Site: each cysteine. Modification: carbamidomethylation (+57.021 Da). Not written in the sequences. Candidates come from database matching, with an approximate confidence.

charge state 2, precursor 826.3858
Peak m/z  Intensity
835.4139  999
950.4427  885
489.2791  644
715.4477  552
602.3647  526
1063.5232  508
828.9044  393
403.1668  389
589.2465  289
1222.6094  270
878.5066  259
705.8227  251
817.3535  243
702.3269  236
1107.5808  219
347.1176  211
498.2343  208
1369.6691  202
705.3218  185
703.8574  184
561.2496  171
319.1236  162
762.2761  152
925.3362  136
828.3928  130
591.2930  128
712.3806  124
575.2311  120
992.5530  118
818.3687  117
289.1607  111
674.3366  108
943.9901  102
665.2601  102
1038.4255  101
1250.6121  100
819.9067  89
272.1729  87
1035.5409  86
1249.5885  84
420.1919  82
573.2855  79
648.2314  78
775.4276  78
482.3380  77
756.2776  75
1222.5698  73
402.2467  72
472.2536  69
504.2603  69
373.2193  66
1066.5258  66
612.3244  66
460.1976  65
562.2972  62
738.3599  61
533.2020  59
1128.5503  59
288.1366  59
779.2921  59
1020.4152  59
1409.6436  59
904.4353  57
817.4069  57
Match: LECWIDPFSMTPR
Confidence: 65%
Not ruled out: LECWIDPFAM(ox)TPR [30%]
The evidence is split between these peptides.
Fragment matches for the leading candidate:
- 272.17: y2
- 373.22: y3
- 403.17: b3
- 504.26: y4
- 561.25: a4
- 573.29: y5-H2O
- 575.23: int CWID
- 589.25: b4
- 591.29: y5
- 674.34: a5
- 702.33: b5
- 705.32: y11++
- 705.82: y11++ isotope
- 738.36: y6
- 817.35: b6
- 817.41: y7-H2O
- 835.41: y7
- 950.44: y8
- 1063.52: y9
- 1409.64: y11

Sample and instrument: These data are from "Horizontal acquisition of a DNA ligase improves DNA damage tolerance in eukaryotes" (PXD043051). Origin (species): Adineta vaga. Bdelloid rotifer Adineta vaga was exposed to X-ray radiation and its soluble proteome was compared with non-irradiated animals at several times after irradiation. The aim was to find proteins induced by ionizing radiation, such as a horizontally acquired DNA ligase. The sample: material: whole animal soluble protein extract. Cleaved with trypsin. Acquired on timsTOF Pro.